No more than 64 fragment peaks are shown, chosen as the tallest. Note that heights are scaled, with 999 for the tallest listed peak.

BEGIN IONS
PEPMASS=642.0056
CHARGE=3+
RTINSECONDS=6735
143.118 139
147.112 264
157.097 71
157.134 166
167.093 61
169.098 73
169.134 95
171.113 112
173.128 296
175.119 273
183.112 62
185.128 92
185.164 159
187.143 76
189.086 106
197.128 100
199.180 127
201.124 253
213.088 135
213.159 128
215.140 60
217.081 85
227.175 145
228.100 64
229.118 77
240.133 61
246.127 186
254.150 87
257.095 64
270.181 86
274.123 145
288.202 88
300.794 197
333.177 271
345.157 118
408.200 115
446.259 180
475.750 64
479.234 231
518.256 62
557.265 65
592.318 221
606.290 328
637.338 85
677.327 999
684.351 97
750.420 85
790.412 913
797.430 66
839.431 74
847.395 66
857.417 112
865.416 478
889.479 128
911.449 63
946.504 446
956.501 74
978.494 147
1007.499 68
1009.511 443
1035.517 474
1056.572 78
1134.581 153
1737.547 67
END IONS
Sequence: VNH[+57.0215]ALSEGLGVIAC[+57.0215]IGEK
Estimated probability: 0.45
Other contenders: [+57.0215]-VNHALSEGLGVIAC[+57.0215]IGEK, probability 0.40
Measured neutral mass: 1922.995 Da
Marked peaks for the first candidate:
  147.112 y1
  333.177 y3
  167.093 y3^2+
  446.259 y4
  606.290 y5
  677.327 y6
  790.412 y7
  889.479 y8
  946.504 y9
  408.200 b3
  479.234 b4
  592.318 b5
  865.416 b8
  978.494 b9
  1035.517 b10
  518.256 b10^2+
  1134.581 b11
  847.395 b8-18
  143.118 internal-GL-28
  157.097 internal-GV
  157.134 internal-AL-28
  171.113 internal-GL
  173.128 internal-LS-28
  183.112 internal-LS-18
  185.128 internal-AL
  185.164 internal-VI-28
  189.086 internal-SE-28
  201.124 internal-LS
  213.159 internal-VI
  217.081 internal-SE
  246.127 internal-C[+57.0215]I-28
  270.181 internal-LGV
  274.123 internal-C[+57.0215]I
  345.157 internal-IAC[+57.0215]

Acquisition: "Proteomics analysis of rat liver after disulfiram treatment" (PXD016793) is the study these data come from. The sample is from Rattus norvegicus. Liver homogenized in sodium deoxycholate buffer, reduced/alkylated (TCEP, chloroacetamide), trypsin digested, SDB-RPS StageTip cleanup; nanoLC C18 120 min gradient, Q Exactive HF-X DDA top20 HCD positive mode; MaxQuant LFQ. Experimental condition: strain: Sprague-Dawley; material: liver; treatment: none (standard diet alone); dose: 0 mg/kg body weight; medium: standard diet; time: 12 weeks. Digest: trypsin. Fragmentation = HCD.